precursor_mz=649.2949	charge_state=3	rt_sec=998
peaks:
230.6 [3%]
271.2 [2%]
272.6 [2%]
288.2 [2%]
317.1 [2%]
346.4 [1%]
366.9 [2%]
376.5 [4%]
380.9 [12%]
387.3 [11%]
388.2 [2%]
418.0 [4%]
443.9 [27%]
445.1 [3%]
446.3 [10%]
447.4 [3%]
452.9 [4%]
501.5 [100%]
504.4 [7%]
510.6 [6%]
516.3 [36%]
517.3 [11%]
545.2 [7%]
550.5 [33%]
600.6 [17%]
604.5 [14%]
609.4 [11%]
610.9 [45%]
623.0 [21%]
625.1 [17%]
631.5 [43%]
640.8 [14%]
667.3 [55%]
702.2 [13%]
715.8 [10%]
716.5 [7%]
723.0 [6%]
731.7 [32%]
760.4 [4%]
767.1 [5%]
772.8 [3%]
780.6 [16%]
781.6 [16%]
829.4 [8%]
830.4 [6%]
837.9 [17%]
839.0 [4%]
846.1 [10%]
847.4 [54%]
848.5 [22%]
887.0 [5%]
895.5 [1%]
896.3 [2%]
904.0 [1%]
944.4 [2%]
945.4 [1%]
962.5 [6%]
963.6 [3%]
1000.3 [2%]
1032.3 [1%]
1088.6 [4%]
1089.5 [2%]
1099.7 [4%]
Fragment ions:
  288.2 y2
  387.3 y3
  516.3 y4
  760.4 y6
  380.9 y6^2
  847.4 y7
  962.5 y8
  667.3 y12^2
  446.3 b2
  550.5 b8^2
  715.8 b11^2
  829.4 y7-18
  623.0 y11-18^2
  702.2 y13-98^2
  443.9 b7-98^2
  501.5 b8-98^2
  609.4 b10-98^2
  731.7 b12-98^2
  837.9 b14-98^2
  631.5 y5 or y11^2
  780.6 b12^2 or b13-98^2
  388.2 y3 isotope
  447.4 b2 isotope
  517.3 y4 isotope
  848.5 y7 isotope
  963.6 y8 isotope
What it could be: {"[+229.1629]-SES[+79.9663]ARGSDSEDEVLR": "high, 85%", "[+229.1629]-SESARGS[+79.9663]DSEDEVLR": "very low, 10%"}
Formula: C71[13C]4H126N22[15N]O35P
Matched intensity: 70%
Cleavages seen: 8 of 14
Protein match: RNA polymerase-associated protein LEO1 (LEO1, Q8WVC0)
Protein's organism: Homo sapiens
Order taken from the database: S1-E2, A4-S7, E10-D11, L14-R15

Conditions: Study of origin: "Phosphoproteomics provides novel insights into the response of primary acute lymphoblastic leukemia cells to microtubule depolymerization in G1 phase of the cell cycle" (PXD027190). The biological source of the sample is Homo sapiens. Experimental condition: strain: ALL-5 primary acute lymphoblastic leukemia cells; material: cells (G1 phase, elutriated); health: acute lymphoblastic leukemia; medium: Iscove's Modified Dulbecco's Medium with supplements; extract: phosphopeptide enriched (TiO2 and Fe-NTA). Peptides were produced with trypsin as the protease. Spectra from Orbitrap Fusion Lumos. Fragments were measured at unit resolution, so match them within 0.5 m/z.